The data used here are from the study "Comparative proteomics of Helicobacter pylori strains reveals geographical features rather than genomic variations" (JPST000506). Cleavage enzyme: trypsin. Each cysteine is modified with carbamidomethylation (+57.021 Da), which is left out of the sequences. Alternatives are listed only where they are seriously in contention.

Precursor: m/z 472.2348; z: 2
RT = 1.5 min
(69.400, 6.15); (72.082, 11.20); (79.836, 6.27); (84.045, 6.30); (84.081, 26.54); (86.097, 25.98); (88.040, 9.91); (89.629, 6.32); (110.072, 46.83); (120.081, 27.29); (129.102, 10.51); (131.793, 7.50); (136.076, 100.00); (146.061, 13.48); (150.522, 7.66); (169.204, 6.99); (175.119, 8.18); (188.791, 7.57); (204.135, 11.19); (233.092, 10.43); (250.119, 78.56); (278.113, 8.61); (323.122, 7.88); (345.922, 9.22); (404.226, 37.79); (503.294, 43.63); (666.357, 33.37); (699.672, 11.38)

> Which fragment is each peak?
175.119 is y1+ +R, 404.226 is y4+ +SAA, 503.294 is y5+ +V, 666.357 is y6+ +Y, 278.113 is b2+ +NY, 250.119 is a2+, 72.082 is Imm-V, 136.076 is Imm-Y

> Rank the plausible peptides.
{"NYYVSAAR": 0.99}

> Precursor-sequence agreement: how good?
The error is -0.9 ppm, given a calculated m/z of 472.2352.

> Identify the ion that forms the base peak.
m/z 136.076 is due to Imm-Y, that is, the immonium ion of tyrosine.

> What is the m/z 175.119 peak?
m/z 175.119: y1+, the last residue (R), charge 1+.